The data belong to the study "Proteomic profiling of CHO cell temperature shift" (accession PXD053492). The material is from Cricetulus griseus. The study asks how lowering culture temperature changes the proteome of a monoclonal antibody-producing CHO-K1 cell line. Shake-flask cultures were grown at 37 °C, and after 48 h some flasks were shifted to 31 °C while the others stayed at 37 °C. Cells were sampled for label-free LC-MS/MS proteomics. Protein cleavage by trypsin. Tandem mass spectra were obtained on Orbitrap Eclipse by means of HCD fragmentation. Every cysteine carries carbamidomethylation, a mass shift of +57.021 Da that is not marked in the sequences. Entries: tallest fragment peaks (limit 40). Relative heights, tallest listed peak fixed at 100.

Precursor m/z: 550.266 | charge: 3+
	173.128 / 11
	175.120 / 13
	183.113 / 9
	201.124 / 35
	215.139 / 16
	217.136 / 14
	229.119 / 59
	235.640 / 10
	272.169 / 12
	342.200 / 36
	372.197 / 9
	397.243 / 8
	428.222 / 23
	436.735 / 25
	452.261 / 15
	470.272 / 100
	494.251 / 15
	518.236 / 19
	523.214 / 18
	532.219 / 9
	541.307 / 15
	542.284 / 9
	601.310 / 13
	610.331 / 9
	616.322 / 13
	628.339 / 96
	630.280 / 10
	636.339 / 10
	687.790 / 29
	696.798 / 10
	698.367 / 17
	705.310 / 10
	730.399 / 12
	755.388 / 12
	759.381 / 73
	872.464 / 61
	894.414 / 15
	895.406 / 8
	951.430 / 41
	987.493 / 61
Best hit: SQRPFYDGPMPTPR
Posterior probability: 99%
PTMs: none
Bond coverage: 8 of 13
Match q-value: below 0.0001
Order not shown by the fragments: S1-R3, P4-F5, Y6-D7, P11-T12
Interpreted peaks: 470.27 y_4+, 951.43 b_8+, 698.37 y_6+, 894.41 b_7+, 452.26 y_4-H2O+, 601.31 y_5+, 616.32 b_5+, 175.12 y_1+, 755.39 y_7+, 272.17 y_2+, 235.64 y_4++, 630.28 b_11-NH3++, 372.20 b_3+
Apparently also in the isolation window: IDLMSISGHK (2+, m/z 550.79): 229.12 b_2+, 342.20 b_3+, 541.31 y_5+, 628.34 y_6+, 759.38 y_7+, 872.46 y_8+, 987.49 y_9+